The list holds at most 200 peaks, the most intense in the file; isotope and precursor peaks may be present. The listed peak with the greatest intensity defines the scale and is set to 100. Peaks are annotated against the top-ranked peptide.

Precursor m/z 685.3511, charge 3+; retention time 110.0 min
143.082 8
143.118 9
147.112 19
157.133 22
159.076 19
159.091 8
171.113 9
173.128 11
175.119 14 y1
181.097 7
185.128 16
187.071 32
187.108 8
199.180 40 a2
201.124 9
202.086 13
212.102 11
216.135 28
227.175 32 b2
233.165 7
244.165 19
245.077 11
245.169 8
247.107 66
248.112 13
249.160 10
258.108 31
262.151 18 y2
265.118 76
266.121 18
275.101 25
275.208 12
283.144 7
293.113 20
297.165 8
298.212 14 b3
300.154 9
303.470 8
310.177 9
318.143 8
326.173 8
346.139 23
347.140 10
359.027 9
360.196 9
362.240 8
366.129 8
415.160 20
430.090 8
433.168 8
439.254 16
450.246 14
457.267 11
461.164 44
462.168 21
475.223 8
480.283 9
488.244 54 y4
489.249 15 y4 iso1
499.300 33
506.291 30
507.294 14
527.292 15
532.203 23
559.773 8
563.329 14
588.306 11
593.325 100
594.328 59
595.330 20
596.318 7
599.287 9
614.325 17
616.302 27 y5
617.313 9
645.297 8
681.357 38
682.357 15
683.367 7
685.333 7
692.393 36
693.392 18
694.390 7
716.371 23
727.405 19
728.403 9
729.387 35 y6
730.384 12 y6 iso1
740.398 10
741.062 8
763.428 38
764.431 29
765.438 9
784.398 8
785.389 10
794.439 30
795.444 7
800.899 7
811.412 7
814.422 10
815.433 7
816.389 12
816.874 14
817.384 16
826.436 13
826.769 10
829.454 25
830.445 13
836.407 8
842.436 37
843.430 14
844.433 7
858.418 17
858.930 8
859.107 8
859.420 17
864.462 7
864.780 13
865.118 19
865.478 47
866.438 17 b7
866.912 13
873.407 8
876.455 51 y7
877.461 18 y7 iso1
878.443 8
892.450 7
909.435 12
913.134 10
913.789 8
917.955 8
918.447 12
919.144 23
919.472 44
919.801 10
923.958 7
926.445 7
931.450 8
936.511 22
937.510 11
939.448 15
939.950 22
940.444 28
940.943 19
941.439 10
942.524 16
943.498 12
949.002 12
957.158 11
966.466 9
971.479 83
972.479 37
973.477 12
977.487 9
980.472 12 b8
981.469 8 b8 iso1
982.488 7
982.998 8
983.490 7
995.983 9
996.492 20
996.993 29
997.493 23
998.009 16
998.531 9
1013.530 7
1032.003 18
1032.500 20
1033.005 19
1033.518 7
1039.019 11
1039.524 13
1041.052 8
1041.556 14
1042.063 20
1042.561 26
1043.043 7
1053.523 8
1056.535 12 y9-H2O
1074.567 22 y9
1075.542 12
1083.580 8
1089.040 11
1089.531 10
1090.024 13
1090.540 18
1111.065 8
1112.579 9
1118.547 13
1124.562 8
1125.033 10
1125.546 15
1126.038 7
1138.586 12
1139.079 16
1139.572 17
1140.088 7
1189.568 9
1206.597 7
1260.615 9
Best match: LLAFYEENPTFIQPESR (very likely)
Chemical formula: C95H140N22O29; Theoretical neutral mass: 2053.0157 Da; Precursor mass error: +7.7 ppm; Share of listed intensity explained: 12%; Source protein: Methionine--tRNA ligase (metG, A0ABM5M3D2); Protein positions: 184-200; Order not fixed by the main ion series: F4-E7, P9-T10, P14-E15
Looks chimeric with: RGEALSIDEFAALSNGLYK (3+), giving y1 147.112, y2 310.177, y4 480.283, b5 527.292, y5 594.328, b6 614.325, y6 681.357, b7 727.405, y7 794.439, b8 842.436, y8 865.478, y9 936.511, b9 971.479, y10 1083.580, b10 1118.547, b12 1260.615

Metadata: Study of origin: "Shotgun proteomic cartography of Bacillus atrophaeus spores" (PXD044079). Taxonomy: Bacillus atrophaeus ATCC 9372. Sample conditions: strain: ATCC 9372; material: spores; extract: SDS-PAGE single band, trypsin digest. Proteolytic enzyme: trypsin. The mass spectrometer was Q Exactive HF.